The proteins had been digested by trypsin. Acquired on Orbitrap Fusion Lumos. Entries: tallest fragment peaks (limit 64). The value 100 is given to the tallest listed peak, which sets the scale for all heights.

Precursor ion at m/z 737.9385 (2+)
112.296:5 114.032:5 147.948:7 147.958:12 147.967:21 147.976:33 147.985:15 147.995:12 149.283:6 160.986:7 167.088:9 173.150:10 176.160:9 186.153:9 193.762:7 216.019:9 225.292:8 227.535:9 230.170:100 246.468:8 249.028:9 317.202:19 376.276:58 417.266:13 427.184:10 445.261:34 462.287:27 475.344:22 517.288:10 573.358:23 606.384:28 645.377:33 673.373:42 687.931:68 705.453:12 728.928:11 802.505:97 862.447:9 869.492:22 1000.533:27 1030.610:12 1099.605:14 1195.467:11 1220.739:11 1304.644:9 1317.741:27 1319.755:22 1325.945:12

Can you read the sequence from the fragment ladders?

Charge 2+ and m/z 737.9385 put the neutral mass of the precursor at 1473.862 Da.

Series: y; read from: C-terminus; start: water plus a proton (19.018):
y1 376.276: +357.258 = K(+229.16)
y2 475.344: +99.068 = V
y3 606.384: +131.040 = M
y4 705.453: +99.069 = V
y5 802.505: +97.052 = P
y 1030.610: +228.105 = perhaps D + L/I, or E + V, or M + P, or N + N (order unknown)
Interval from the last y ion to the full peptide (MH+): 444.26 = perhaps N + T, or Q + S, after taking off the terminal +229.16 (order unknown)

b ions, from the N-terminus, starting at a proton (1.007):
b1 317.202: +316.195 = S with the terminal +229.16
b2 445.261: +128.059 = Q
b 673.373: +228.112 = perhaps D + L/I, or E + V, or M + P (order unknown)
b 869.492: +196.119 = perhaps P + V (order unknown)
b 1000.533: +131.041 = M
b 1099.605: +99.072 = V
Gap between the last b ion and the whole peptide (MH+, less water): 357.25 = K(+229.16)

Sequence with mass gaps: (tmt)-SQ(228.112 Da)PVMVK(tmt).

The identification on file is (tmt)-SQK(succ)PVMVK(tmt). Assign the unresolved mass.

K(succ) accounts for the 228.112 gap (calc. 228.111).
The peptide's calculated mass is 1473.863 Da.

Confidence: 0.90
Labelled peaks:
* 230.17 = intact tag
* 802.51 = y5
* 376.28 = y1
* 673.37 = b3
* 445.26 = b2
* 645.38 = a3
* 606.38 = y3
* 1000.53 = b6
* 475.34 = y2
* 869.49 = b5
* 317.20 = b1
* 1099.61 = b7
* 417.27 = a2
* 705.45 = y4
* 1030.61 = y6
* 728.93 = precursor-H2O++